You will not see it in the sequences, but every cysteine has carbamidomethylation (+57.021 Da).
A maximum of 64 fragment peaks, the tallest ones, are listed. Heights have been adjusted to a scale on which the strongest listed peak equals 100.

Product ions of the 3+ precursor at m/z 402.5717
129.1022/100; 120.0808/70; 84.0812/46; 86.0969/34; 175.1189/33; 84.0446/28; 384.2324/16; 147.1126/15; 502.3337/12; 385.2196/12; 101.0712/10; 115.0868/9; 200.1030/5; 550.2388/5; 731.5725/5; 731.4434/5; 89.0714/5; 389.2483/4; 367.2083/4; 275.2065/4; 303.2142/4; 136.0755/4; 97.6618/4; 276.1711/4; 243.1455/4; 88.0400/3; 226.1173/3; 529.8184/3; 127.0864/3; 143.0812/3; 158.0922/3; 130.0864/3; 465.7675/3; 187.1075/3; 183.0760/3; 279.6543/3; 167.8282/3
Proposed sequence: FKAQTQLNKK (prob. 99%)
Mods: none; Elemental formula: C54H92N16O15; Precursor error: +0.4 ppm; Matched intensity: 72%; Cleavages seen: 7 of 9; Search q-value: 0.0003; Protein's organism: Homo sapiens; Measured neutral mass: 1204.693 Da; Residues the ladder does not order: A3-Q4, T5-Q6
Peak labels: 84.04 -> immonium Q-17, 84.08 -> immonium K-17, 86.10 -> immonium L/I, 101.07 -> immonium Q, 120.08 -> immonium F, 129.10 -> y1-18, 130.09 -> y1-17, 147.11 -> y1, 275.21 -> y2, 276.17 -> b2, 279.65 -> b5-18^2, 389.25 -> y3, 465.77 -> y8^2, 502.33 -> y4, 529.82 -> y9^2, 731.44 -> y6

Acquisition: Source organism: Homo sapiens. The sample: strain: M9-ENL1; material: cell lysate; extract: neutravidin pull-down with biotinylated micheliolide probe. The digestion used trypsin. Acquisition details: instrument Q Exactive Plus, fragmentation HCD.